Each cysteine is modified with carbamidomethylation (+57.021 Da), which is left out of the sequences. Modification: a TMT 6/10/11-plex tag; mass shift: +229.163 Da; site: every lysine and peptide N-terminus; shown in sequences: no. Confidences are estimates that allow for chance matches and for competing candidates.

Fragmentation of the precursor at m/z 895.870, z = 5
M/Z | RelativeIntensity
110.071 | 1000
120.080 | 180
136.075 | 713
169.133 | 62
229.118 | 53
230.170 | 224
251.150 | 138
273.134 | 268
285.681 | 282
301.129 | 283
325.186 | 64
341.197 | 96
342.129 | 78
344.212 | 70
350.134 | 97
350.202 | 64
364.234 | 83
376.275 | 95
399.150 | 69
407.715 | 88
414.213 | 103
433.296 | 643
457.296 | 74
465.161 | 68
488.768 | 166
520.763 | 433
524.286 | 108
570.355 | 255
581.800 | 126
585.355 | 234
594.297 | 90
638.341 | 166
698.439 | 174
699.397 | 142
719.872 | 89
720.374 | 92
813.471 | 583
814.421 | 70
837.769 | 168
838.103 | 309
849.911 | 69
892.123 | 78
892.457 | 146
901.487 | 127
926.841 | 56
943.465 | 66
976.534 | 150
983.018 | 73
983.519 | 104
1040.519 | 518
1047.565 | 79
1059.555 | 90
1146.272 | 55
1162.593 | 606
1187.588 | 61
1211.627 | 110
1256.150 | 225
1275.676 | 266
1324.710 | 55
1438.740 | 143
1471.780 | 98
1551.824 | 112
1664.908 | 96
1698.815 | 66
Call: NLQLDYADLYLIHYPVQMKPGEDLFPEDEHGK, confident
PTMs: only the fixed ones; Calculated mass: 4474.3128 Da; Explained intensity: 89%; Backbone bonds with an ion: 23 of 31; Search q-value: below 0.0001; Source protein: Aldo-keto reductase family 1, member C19 (Akr1c19, G3X9Y6); Position in protein: 105-136; Measured neutral mass: 4474.314 Da
What each peak is: immonium H = 110.07; immonium F = 120.08; immonium Y = 136.08; int(LD) = 229.12; tag ion = 230.17; int(IH) = 251.15; int(HY-CO) = 273.13; y3^2 = 285.68; int(HY) = 301.13; int(PVQ) = 325.19; y4-H2O^2 = 341.20; int(PED) = 342.13; b1 = 344.21; int(DYA) = 350.13; y4^2 = 350.20; int(LIH) = 364.23; y1 = 376.28; int(PGED) = 399.15; y5^2 = 407.72; int(IHY) = 414.21; y2 = 433.30; b2 = 457.30; int(DYAD) = 465.16; y7^2 = 520.76; y3 = 570.36; b3 = 585.36; y8^2 = 594.30; b4 = 698.44; y4 = 699.40; b5 = 813.47; y5 = 814.42; y18^3 = 837.77; y18^3 M+1 = 838.10; y13^2 = 849.91; y19^3 = 892.12; precursor-NH3^5 = 892.46; b13^2 = 901.49; y6 = 943.47; b6 = 976.53; b14^2 = 983.02; b14^2 M+1 = 983.52; y7 = 1040.52; b7 = 1047.57; b8 = 1162.59; y8 = 1187.59; y18^2 = 1256.15; b9 = 1275.68; b10 = 1438.74; b11 = 1551.82; b12 = 1664.91; y13 = 1698.82

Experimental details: Material from Mus musculus was analysed. For digestion, trypsin was used. Fragmentation by HCD; spectra measured on Orbitrap Exploris 240.